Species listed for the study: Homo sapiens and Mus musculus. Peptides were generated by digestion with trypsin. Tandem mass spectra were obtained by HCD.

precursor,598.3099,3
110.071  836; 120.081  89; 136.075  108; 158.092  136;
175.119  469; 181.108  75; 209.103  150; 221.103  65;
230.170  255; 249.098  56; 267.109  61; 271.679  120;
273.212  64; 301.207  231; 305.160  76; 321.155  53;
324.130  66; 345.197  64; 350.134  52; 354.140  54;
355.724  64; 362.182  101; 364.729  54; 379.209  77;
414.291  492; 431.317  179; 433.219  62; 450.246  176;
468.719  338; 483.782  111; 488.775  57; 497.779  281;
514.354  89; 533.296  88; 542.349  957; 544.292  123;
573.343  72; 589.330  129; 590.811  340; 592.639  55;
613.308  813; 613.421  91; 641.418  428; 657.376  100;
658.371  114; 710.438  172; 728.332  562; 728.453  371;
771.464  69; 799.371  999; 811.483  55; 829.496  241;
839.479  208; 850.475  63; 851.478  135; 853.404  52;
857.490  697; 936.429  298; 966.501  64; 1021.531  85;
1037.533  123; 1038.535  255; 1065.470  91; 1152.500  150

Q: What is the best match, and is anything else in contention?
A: (tmt)-ALQVSEHADYAGFR - 0.99

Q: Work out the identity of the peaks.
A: y7 at 799.371 | b3 at 542.349 | H immonium at 110.071 | y5 at 613.308 | b6 at 857.490 | y6 at 728.332 | b2 at 414.291 | y1 at 175.119 | b4 at 641.418 | b5 at 728.453 | b9 2+ at 590.811 | y8 2+ at 468.719 | y8 at 936.429 | b7 2+ at 497.779 | cleaved tag at 230.170 | a6 at 829.496 | b1 at 301.207 | b6-H2O at 839.479 | y4 at 450.246 | b5-H2O at 710.438 | int(HA) at 209.103 | y10 at 1152.500 | y1-NH3 at 158.092 | Y immonium at 136.075 | y3-NH3 at 362.182 | a4 at 613.421 | y9 at 1065.470 | a3 at 514.354 | F immonium at 120.081 | b8 2+ at 533.296 | y3 at 379.209 | y2-NH3 at 305.160 | int(HA-CO) at 181.108 | int(HAD) at 324.130 | a1 at 273.212 | y4-NH3 at 433.219 | int(EH) at 267.109 | b7-H2O 2+ at 488.775 | int(EH-H2O) at 249.098 | parent-NH3 3+ at 592.639 | int(SEH) at 354.140 | int(ADY) at 350.134

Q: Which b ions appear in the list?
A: b1, b2, b3, b4, b5, b6, b7, b8 and b9.

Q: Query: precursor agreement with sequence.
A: Referenced to the computed m/z of 598.3108, the error is -1.6 ppm.

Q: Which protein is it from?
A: Structural maintenance of chromosomes flexible hinge domain-containing protein 1 (Smchd1, Q6P5D8, Mus musculus), residues 44 to 57.